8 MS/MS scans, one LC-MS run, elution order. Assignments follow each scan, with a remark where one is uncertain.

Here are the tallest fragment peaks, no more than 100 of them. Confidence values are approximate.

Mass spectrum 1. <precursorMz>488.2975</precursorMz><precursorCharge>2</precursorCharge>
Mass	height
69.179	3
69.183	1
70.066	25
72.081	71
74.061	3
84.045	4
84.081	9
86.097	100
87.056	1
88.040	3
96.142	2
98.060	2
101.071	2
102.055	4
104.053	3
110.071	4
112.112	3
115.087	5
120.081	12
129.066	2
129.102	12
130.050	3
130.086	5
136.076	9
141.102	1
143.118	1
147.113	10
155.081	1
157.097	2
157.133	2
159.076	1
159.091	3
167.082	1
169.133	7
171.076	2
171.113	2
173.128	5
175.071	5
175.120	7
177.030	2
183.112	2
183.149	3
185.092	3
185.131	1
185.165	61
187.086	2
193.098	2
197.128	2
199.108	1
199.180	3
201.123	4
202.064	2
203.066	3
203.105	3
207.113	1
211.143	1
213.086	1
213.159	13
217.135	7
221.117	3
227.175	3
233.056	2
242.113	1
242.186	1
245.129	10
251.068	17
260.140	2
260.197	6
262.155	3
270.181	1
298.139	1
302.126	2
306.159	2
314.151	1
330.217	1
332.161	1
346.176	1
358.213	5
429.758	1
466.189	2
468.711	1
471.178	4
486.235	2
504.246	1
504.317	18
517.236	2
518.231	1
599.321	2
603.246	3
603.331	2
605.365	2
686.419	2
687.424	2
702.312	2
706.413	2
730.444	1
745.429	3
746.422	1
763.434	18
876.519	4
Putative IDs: {"VLGTTPFIK": "highly likely"}
Theoretical neutral mass: 974.5801 Da; Bond coverage: 7 of 8; Order not shown by the fragments: P6-F7
Matched peaks: 70.066 -> P immonium, 72.081 -> V immonium, 74.061 -> T immonium, 84.081 -> K-NH3 immonium, 86.097 -> L/I immonium, 120.081 -> F immonium, 129.102 -> y1-H2O, 130.086 -> y1-NH3, 143.118 -> int(LG-CO), 147.113 -> y1, 159.076 -> int(GT), 171.113 -> int(LG), 185.165 -> a2, 199.108 -> int(TP), 213.159 -> b2, 217.135 -> int(PF-CO), 242.186 -> a3, 245.129 -> int(PF), 260.197 -> y2, 270.181 -> b3, 346.176 -> int(TPF), 358.213 -> int(PFI), 429.758 -> y8-H2O^2, 504.317 -> y4, 605.365 -> y5, 706.413 -> y6, 745.429 -> y7-H2O, 763.434 -> y7, 876.519 -> y8

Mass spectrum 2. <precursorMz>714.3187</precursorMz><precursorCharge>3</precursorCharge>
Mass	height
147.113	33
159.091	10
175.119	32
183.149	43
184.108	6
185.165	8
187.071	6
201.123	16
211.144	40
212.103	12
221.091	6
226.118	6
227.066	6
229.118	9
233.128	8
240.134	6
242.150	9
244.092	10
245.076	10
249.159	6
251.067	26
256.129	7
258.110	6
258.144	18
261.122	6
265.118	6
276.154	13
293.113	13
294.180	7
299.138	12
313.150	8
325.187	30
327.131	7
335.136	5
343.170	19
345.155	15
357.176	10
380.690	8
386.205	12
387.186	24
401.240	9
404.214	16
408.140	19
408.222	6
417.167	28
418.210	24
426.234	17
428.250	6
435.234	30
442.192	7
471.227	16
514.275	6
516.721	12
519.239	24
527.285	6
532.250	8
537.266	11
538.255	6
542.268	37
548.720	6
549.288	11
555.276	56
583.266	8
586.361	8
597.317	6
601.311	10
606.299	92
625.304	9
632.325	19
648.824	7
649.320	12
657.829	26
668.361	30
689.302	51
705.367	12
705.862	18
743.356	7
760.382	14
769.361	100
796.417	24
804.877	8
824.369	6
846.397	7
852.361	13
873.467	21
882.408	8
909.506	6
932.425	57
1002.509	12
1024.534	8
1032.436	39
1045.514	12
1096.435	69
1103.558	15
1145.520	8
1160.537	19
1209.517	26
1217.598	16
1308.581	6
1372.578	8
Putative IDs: {"RADQAM[Oxidation]YEDLYYGNPYR": "almost certain"}
Theoretical neutral mass: 2139.9320 Da; Bond coverage: 12 of 16; Order not shown by the fragments: R1-D3, G13-N14, P15-Y16
Matched peaks: 175.119 -> y1, 335.136 -> int(YGN), 343.170 -> b3, 345.155 -> b6^2, 408.140 -> int(YED), 418.210 -> y3-NH3, 435.234 -> y3, 471.227 -> b4, 514.275 -> a5, 532.250 -> y4-NH3, 542.268 -> b5, 548.720 -> b9^2, 606.299 -> y5, 625.304 -> b6-CH4SO, 689.302 -> b6, 769.361 -> y6, 824.369 -> a7, 852.361 -> b7, 932.425 -> y7, 1032.436 -> b9-CH4SO, 1045.514 -> y8, 1096.435 -> b9, 1145.520 -> b10-CH4SO, 1160.537 -> y9, 1209.517 -> b10, 1308.581 -> b11-CH4SO, 1372.578 -> b11

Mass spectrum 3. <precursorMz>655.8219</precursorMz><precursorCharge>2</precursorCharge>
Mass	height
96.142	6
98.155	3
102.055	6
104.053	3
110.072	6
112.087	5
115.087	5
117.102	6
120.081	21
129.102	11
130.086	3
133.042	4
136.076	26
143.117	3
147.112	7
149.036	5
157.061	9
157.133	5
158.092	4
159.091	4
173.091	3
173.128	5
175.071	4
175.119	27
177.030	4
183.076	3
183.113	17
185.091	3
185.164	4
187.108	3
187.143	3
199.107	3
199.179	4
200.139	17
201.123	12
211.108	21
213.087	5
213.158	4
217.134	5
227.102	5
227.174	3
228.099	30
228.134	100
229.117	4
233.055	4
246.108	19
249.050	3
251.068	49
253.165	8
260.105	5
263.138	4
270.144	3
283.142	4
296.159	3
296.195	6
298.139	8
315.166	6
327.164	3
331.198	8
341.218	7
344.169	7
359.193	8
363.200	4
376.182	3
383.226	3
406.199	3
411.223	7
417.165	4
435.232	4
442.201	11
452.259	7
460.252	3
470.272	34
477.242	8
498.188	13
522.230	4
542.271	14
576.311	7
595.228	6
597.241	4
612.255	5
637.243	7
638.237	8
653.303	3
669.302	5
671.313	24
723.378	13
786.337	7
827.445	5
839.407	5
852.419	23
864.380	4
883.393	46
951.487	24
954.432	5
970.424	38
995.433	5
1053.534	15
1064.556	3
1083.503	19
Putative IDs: {"LNISPDEGFYR": "highly likely"}
Theoretical neutral mass: 1309.6303 Da; Bond coverage: 7 of 10; Order not shown by the fragments: L1-N2, G8-Y10
Matched peaks: 102.055 -> E immonium, 112.087 -> R-NH3 immonium, 120.081 -> F immonium, 136.076 -> Y immonium, 158.092 -> y1-NH3, 175.119 -> y1, 200.139 -> a2, 211.108 -> b2-NH3, 228.134 -> b2, 315.166 -> int(NIS), 341.218 -> b3, 411.223 -> b4-NH3, 442.201 -> y7^2, 542.271 -> y4, 653.303 -> y5-H2O, 671.313 -> y5, 786.337 -> y6, 883.393 -> y7, 970.424 -> y8, 1083.503 -> y9

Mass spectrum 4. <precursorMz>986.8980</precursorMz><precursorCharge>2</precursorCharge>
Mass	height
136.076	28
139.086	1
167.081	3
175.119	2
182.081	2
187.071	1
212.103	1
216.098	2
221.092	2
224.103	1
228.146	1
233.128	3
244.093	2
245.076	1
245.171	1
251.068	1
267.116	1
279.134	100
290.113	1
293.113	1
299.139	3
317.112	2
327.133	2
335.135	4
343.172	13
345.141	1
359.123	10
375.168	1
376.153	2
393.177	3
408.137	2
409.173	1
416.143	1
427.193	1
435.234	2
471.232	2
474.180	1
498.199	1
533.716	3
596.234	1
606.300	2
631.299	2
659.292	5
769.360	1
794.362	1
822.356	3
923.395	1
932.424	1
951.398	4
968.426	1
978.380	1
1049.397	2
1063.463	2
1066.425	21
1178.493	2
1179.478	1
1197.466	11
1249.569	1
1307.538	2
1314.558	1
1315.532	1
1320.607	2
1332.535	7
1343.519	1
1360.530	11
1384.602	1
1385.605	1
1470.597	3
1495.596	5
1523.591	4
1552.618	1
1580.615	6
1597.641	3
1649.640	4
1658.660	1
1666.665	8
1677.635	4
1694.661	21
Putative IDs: {"ADQGMYEDMYYGNPYR": "highly likely"}
Theoretical neutral mass: 1971.7767 Da; Bond coverage: 11 of 15; Order not shown by the fragments: A1-D2, G4-M5, G12-N13, P14-Y15
Matched peaks: 136.076 -> Y immonium, 175.119 -> y1, 187.071 -> b2, 435.234 -> y3, 606.300 -> y5, 769.360 -> y6, 932.424 -> y7, 978.380 -> precursor-NH3^2, 1063.463 -> y8, 1178.493 -> y9, 1307.538 -> y10, 1470.597 -> y11, 1658.660 -> y13

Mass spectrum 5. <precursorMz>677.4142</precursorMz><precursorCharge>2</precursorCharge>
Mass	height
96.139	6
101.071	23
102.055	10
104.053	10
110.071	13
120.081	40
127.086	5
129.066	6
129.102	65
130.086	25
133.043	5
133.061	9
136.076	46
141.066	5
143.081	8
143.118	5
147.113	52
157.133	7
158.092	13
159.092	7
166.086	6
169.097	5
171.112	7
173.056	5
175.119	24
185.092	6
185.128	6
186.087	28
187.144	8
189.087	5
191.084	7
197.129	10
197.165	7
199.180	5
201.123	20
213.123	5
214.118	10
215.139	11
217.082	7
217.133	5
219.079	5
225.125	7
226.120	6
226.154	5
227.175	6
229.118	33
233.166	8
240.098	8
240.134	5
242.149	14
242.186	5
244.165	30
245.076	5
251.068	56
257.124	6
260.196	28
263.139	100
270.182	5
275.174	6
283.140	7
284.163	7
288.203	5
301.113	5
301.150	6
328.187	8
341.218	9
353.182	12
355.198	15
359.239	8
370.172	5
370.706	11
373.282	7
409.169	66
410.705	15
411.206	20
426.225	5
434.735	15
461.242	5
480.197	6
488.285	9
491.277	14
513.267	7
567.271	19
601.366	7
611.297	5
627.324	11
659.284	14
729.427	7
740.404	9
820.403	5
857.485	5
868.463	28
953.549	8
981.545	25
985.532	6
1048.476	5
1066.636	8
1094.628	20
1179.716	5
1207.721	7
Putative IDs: unknown

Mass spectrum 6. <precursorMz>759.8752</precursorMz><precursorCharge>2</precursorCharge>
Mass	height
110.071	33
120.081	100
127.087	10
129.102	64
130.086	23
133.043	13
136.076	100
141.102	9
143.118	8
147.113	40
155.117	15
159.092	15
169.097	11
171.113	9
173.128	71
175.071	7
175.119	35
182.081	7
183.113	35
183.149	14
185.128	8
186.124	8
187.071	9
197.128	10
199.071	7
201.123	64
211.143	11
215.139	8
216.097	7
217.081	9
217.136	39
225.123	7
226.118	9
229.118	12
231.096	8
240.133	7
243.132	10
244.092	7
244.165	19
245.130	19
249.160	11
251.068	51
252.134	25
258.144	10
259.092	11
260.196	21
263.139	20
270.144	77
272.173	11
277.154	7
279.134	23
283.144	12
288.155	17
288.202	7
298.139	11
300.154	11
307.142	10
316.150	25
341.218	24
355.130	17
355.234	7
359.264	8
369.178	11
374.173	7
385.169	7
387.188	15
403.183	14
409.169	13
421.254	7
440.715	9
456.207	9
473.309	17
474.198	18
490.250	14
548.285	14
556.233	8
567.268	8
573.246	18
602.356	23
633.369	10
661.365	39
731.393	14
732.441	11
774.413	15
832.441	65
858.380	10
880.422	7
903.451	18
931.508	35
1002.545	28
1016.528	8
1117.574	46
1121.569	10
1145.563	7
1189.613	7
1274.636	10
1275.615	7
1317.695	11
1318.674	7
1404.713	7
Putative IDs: {"MIEELEGDNSILR": "highly likely"}
Theoretical neutral mass: 1517.7396 Da; Bond coverage: 8 of 12; Order not shown by the fragments: M1-I2, G7-D8, N9-I11
Matched peaks: 175.119 -> y1, 217.136 -> a2, 245.130 -> b2, 288.202 -> y2, 374.173 -> b3, 602.356 -> y5, 774.413 -> y7, 903.451 -> y8, 1016.528 -> y9, 1145.563 -> y10, 1274.636 -> y11

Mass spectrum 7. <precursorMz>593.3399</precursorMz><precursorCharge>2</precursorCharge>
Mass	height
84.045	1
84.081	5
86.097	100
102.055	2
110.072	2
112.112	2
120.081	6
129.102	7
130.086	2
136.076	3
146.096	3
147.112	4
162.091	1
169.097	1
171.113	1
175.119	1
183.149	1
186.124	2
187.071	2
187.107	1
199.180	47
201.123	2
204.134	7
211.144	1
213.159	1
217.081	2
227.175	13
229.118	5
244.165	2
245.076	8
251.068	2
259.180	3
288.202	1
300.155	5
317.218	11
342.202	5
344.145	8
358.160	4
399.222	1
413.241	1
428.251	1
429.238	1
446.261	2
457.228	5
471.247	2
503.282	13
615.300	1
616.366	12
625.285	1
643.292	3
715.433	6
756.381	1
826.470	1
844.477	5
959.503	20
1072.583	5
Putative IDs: {"ILDEVLGELGK": "almost certain"}
Theoretical neutral mass: 1184.6653 Da; Bond coverage: 10 of 10; Order not shown by the fragments: none
Matched peaks: 84.045 -> E-H2O immonium, 84.081 -> K-NH3 immonium, 86.097 -> L/I immonium, 102.055 -> E immonium, 129.102 -> y1-H2O, 130.086 -> y1-NH3, 147.112 -> y1, 171.113 -> int(LG), 186.124 -> y2-H2O, 187.071 -> int(GE), 187.107 -> y2-NH3, 199.180 -> a2, 201.123 -> int(LD-CO), 204.134 -> y2, 213.159 -> int(VL), 217.081 -> int(DE-CO), 227.175 -> b2, 229.118 -> int(LD), 245.076 -> int(DE), 300.155 -> int(LGE), 317.218 -> y3, 342.202 -> b3, 344.145 -> int(DEV), 358.160 -> int(LDE), 399.222 -> int(EVLG), 413.241 -> int(LGEL), 428.251 -> y4-H2O, 429.238 -> y4-NH3, 446.261 -> y4, 457.228 -> int(LDEV), 471.247 -> b4, 503.282 -> y5, 616.366 -> y6, 715.433 -> y7, 826.470 -> y8-H2O, 844.477 -> y8, 959.503 -> y9, 1072.583 -> y10

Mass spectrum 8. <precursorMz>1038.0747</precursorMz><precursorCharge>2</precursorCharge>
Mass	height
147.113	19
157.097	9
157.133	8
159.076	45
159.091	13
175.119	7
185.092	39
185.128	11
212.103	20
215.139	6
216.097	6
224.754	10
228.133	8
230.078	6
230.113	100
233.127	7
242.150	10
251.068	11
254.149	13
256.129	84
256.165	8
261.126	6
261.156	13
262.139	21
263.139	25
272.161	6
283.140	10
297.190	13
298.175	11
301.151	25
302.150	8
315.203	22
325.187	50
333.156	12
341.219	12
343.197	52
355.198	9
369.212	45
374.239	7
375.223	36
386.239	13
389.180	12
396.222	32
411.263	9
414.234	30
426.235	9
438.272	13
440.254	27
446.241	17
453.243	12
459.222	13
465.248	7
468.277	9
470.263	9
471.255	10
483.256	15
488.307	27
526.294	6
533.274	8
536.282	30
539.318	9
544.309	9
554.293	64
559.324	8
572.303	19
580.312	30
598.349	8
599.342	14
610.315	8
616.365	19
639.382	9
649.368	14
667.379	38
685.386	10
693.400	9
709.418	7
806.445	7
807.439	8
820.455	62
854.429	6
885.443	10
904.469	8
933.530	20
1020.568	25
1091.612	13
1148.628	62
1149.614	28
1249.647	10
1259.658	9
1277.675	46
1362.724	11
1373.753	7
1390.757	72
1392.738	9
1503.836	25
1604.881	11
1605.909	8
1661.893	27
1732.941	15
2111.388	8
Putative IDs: {"SAALAGTIIEGASLGFQILDK": "almost certain"}
Theoretical neutral mass: 2074.1310 Da; Bond coverage: 18 of 20; Order not shown by the fragments: S1-A2, G15-F16
Matched peaks: 147.113 -> y1, 157.133 -> int(AL-CO), 159.076 -> b2, 185.128 -> int(AL), 212.103 -> b3-H2O, 215.139 -> int(TI), 216.097 -> int(GAS), 230.113 -> b3, 242.150 -> int(QI), 254.149 -> int(GTI-H2O), 256.165 -> int(AAL), 262.139 -> y2, 272.161 -> int(GTI), 315.203 -> a4, 325.187 -> b4-H2O, 333.156 -> int(GFQ), 343.197 -> b4, 375.223 -> y3, 386.239 -> a5, 396.222 -> b5-H2O, 414.234 -> b5, 446.241 -> int(LGFQ), 453.243 -> b6-H2O, 470.263 -> int(QILD), 471.255 -> b6, 488.307 -> y4, 544.309 -> a7, 554.293 -> b7-H2O, 572.303 -> b7, 598.349 -> y5-H2O, 599.342 -> y5-NH3, 616.365 -> y5, 667.379 -> b8-H2O, 685.386 -> b8, 820.455 -> y7, 933.530 -> y8, 1020.568 -> y9, 1091.612 -> y10, 1148.628 -> y11, 1259.658 -> y12-H2O, 1277.675 -> y12, 1390.757 -> y13, 1503.836 -> y14, 1604.881 -> y15, 1661.893 -> y16, 1732.941 -> y17

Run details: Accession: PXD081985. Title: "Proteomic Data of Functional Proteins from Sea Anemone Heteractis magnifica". Conditions of this sample: organism: Heteractis magnifica; material: tentacle tissue. The proteins underwent trypsin digestion. Tandem mass spectra were obtained on Q Exactive by means of HCD fragmentation.